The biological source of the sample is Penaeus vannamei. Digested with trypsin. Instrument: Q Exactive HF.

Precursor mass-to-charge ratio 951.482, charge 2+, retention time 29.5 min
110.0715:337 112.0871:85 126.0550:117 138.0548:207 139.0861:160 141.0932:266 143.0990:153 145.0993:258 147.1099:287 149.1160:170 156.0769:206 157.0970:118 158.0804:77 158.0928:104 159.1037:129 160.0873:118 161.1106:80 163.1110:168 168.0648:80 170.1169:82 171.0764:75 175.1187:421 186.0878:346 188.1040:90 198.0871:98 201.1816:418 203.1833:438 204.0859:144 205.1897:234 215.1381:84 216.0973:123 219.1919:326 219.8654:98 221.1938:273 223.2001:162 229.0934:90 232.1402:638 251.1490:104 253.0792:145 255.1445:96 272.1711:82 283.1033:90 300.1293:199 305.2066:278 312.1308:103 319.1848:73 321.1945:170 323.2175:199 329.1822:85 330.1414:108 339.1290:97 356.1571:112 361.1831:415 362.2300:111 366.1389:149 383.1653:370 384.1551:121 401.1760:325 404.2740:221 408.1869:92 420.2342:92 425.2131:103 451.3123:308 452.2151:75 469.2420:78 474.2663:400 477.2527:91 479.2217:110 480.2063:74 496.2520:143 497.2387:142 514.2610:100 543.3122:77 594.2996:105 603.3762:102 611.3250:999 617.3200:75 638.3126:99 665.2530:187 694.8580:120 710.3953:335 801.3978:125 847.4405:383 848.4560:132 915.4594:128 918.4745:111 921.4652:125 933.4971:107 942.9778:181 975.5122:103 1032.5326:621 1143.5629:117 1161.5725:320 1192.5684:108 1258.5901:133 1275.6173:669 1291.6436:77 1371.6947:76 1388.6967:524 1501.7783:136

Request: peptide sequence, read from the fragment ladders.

Precursor: m/z 951.482; charge: 2+; neutral mass: 1900.949 Da.

y ladder (C-terminus first), start = water + proton (19.018):
y1 175.1187: +156.1009 = R
y2 232.1402: +57.0215 = G
y3 361.1831: +129.0429 = E
y4 474.2663: +113.0832 = L/I
y5 611.3250: +137.0587 = H
y6 710.3953: +99.0703 = V
y8 975.5122: +265.1169 = perhaps H + Q (order unknown)
y9 1032.5326: +57.0204 = G
y10 1161.5725: +129.0399 = E
y11 1275.6173: +114.0448 = N
y12 1388.6967: +113.0794 = L/I
y13 1501.7783: +113.0816 = L/I
MH+ minus the last y ion: 400.18 = an unresolved gap

The b ions, taken from the N-terminus, build up from a proton (1.007):
b2 186.0878: +185.0805 = perhaps A + N, or G + Q (order unknown)
b3 300.1293: +114.0415 = N
b4 401.1760: +101.0467 = T
b5 514.2610: +113.0850 = L/I
b? 1192.5684: +678.3074 = an unresolved gap
b? 1291.6436: +99.0752 = V

The steps fix (185.0805 Da)NTLLNEG(265.1169 Da)VHLEGR, where a mass stands for residues that they leave open. L = Leu or Ile.

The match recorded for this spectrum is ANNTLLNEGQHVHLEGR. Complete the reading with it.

AN accounts for the 185.0805 gap (calc. 185.080).
QH accounts for the 265.1169 gap (calc. 265.117).
Total: 1900.950 Da calculated, 1900.949 Da from the precursor.

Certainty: 0.99
Ion assignments:
m/z 110.0715: Imm-H
m/z 112.0871: Imm-R-17
m/z 158.0928: a2
m/z 175.1187: y1
m/z 186.0878: b2
m/z 188.1040: NT-28 internal
m/z 198.0871: NT-18 internal
m/z 215.1381: TL internal
m/z 216.0973: NT internal
m/z 229.0934: NN internal
m/z 232.1402: y2
m/z 251.1490: HL internal
m/z 283.1033: b3-17
m/z 300.1293: b3
m/z 312.1308: NNT-18 internal
m/z 329.1822: NTL internal
m/z 330.1414: NNT internal
m/z 361.1831: y3
m/z 383.1653: b4-18
m/z 384.1551: b4-17
m/z 401.1760: b4
m/z 474.2663: y4
m/z 496.2520: b5-18
m/z 497.2387: b5-17
m/z 514.2610: b5
m/z 594.2996: y5-17
m/z 611.3250: y5
m/z 638.3126: y11^2
m/z 694.8580: y12^2
m/z 710.3953: y6
m/z 942.9778: parent-17^2
m/z 975.5122: y8
m/z 1032.5326: y9
m/z 1143.5629: y10-18
m/z 1161.5725: y10
m/z 1192.5684: b11
m/z 1258.5901: y11-17
m/z 1275.6173: y11
m/z 1291.6436: b12
m/z 1388.6967: y12
m/z 1501.7783: y13